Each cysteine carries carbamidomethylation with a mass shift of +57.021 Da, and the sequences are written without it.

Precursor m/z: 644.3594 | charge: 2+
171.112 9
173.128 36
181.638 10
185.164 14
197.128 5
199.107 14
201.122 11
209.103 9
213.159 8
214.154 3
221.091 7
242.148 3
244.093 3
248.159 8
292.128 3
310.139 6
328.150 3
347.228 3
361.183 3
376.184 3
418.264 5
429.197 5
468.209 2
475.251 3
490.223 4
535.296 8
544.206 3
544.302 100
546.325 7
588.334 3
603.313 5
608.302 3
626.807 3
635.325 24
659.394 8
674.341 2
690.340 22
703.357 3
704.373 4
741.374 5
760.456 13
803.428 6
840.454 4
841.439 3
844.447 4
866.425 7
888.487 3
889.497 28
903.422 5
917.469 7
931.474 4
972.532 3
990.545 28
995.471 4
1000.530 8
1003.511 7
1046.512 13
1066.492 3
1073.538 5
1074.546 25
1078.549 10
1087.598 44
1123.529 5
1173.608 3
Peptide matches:
  TVPTETLQAVTK, 99%
PTMs: none
Calculated monoisotopic mass: 1286.7082 Da
Mass error: -3.1 ppm
Intensity explained: 55%
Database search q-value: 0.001
Source protein: Hexokinase-2 (HXK2, P04807)
Residues: 35-46
Taxon: Saccharomyces cerevisiae
Observed mass: 1286.704 Da
Specificity: one end was not made by the enzyme
Order taken from the database: T1-V2, T6-L7, T11-K12
Peaks accounted for: y2 at 248.159 | y3 at 347.228 | y4 at 418.264 | y5 at 546.325 | y7 at 760.456 | y8 at 889.497 | y9 at 990.545 | y10 at 1087.598 | y10++ at 544.302 | b2 at 201.122 | y9-H2O at 972.532 | y10-H2O++ at 535.296 | a2 at 173.128 | AV internal at 171.112 | VP internal at 197.128 | PT internal at 199.107 | LQ-CO internal at 214.154 | LQ internal at 242.148 | PTE-H2O internal at 310.139 | PTE internal at 328.150 | PTET internal at 429.197

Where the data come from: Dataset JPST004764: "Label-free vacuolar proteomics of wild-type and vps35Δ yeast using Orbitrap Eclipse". In terms of species, the sample is from Saccharomyces cerevisiae. Conditions of this sample: strain: BY4741; material: isolated vacuoles; genotype: wild type; time: stationary phase. Proteolysis was carried out with trypsin. MS instrument: Orbitrap Eclipse | fragmentation: HCD.